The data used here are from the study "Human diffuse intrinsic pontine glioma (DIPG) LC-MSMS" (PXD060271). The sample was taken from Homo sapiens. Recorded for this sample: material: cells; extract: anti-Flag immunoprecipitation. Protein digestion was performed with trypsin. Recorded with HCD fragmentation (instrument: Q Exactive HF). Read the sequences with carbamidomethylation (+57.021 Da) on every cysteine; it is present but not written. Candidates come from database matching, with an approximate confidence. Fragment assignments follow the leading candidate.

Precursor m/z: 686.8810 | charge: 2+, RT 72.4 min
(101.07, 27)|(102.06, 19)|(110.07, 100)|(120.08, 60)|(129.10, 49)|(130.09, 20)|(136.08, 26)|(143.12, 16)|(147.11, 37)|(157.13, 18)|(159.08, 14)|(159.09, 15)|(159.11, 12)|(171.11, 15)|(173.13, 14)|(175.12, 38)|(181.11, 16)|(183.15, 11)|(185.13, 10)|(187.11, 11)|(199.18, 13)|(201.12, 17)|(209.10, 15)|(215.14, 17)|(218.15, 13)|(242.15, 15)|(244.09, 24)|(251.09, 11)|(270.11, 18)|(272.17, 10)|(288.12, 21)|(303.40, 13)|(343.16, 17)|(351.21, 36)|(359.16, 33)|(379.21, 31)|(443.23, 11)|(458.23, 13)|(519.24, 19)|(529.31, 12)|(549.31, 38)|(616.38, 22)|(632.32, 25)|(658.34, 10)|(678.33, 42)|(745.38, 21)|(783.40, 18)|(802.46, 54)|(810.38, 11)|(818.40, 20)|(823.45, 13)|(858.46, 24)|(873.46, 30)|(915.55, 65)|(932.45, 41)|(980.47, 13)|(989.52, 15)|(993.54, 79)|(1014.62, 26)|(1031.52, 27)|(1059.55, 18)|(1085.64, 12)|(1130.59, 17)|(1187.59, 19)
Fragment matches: 102.06 is Imm-E, 129.10 is y1-H2O, 130.09 is y1-NH3, 147.11 is y1, 159.08 is b2, 159.09 is Imm-W, 270.11 is b3-H2O, 288.12 is b3, 359.16 is b4, 458.23 is b5, 616.38 is y5, 802.46 is y6, 915.55 is y7, 1014.62 is y8, 1085.64 is y9
Peptide: ASEAVLWEALRK (almost certain)
Explained intensity: 27%
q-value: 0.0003
Measured neutral mass: 1371.747 Da
Order not shown by the fragments: A1-S2, E8-R11